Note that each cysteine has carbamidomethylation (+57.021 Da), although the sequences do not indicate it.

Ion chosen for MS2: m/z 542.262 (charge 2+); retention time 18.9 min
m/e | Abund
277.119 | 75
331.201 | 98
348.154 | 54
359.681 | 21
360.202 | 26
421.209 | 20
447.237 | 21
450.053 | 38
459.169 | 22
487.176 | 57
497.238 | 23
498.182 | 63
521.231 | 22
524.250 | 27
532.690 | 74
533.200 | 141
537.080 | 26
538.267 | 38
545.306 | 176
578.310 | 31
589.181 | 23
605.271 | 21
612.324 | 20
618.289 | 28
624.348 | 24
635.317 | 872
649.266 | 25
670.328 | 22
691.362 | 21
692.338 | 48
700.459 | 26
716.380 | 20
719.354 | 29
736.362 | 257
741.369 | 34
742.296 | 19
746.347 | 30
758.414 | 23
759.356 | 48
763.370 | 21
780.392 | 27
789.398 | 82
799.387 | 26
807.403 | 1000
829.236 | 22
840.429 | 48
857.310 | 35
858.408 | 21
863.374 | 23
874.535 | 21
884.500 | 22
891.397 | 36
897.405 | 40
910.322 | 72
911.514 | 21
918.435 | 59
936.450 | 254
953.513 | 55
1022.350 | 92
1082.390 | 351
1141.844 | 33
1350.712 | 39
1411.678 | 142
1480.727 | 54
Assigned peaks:
m/z 538.267: y4
m/z 635.317: y5
m/z 736.362: y6
m/z 807.403: y7
m/z 936.450: y8
m/z 277.119: b2
m/z 348.154: b3
m/z 521.231: y4-NH3
m/z 618.289: y5-NH3
m/z 359.681: y6-H2O^2
m/z 789.398: y7-H2O
m/z 918.435: y8-H2O
m/z 891.397: b8-H2O
Peptide call: FEATPSFER
Confidence: firm, 99%
Theoretical neutral mass: 1082.5033 Da; Intensity explained: 53%; Observed mass: 1082.509 Da

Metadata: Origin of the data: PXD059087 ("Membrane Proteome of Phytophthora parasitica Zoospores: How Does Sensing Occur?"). Sample: Phytophthora nicotianae. The proteins had been digested by trypsin. The instrument was timsTOF Pro.